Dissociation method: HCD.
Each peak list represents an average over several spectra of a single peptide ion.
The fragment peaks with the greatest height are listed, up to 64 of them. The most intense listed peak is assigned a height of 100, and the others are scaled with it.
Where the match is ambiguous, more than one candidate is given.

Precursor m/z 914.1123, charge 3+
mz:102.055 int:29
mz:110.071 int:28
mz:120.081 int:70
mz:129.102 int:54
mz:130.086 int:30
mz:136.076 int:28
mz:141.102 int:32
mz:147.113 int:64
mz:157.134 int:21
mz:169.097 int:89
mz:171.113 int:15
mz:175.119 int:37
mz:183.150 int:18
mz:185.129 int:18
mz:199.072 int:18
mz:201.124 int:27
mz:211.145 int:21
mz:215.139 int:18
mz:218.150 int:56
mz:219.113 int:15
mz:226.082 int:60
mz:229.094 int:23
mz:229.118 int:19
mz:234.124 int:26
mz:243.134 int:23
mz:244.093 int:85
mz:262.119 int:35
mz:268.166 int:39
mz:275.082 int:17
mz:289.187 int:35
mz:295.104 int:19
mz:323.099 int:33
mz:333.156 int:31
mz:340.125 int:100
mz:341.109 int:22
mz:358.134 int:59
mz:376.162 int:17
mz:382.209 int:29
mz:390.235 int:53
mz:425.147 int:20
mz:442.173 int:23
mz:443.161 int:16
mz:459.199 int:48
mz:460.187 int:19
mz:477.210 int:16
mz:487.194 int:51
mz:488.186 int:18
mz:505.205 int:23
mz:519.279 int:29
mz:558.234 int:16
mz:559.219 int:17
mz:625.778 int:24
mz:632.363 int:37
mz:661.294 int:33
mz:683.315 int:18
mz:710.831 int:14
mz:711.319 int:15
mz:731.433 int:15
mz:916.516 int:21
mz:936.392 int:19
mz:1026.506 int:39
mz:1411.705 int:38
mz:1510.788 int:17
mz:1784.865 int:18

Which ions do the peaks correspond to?
y_1 +K at 147.113, y_2 +A at 218.150, y_3 +A at 289.187, y_4 +T at 390.235, y_5 +E at 519.279, y_6 +L at 632.363, y_7 +V at 731.433, y_9 +NA at 916.516, y_14 at 1411.705, y_15 +V at 1510.788, y_20 2+ at 1026.506, b_2 +EN at 244.093, b_3 +N at 358.134, b_4 +F at 505.205, y_1-H2O at 129.102, y_1-NH3 at 130.086, y_2-NH3 at 201.124, b_2-H2O at 226.082, b_3-H2O at 340.125, b_3-NH3 at 341.109, b_4-H2O at 487.194, b_5-H2O at 558.234, b_5-NH3 at 559.219, a_1 at 102.055, a_4 at 477.210, internal PA-CO at 141.102, internal AL-CO at 157.134, internal PA at 169.097, internal AV at 171.113, internal LP-CO at 183.150, internal AL at 185.129, internal LP at 211.145, internal LE-CO at 215.139, internal FA at 219.113, internal NN at 229.094, internal NF-CO at 234.124, internal LE at 243.134, internal NF at 262.119, internal PAV at 268.166, internal NC[Carbamidomethyl] at 275.082, internal NFA at 333.156, internal NNF at 376.162, internal PAVN at 382.209, imm F at 120.081

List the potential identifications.
ENNFALPAVNC[Carbamidomethyl]VGTDSINAVLETAAK and a sodium ion in place of a proton (+21.982 Da), position not fixed by the fragments
ID confidence: secure

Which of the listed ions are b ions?
b2, b3 and b4.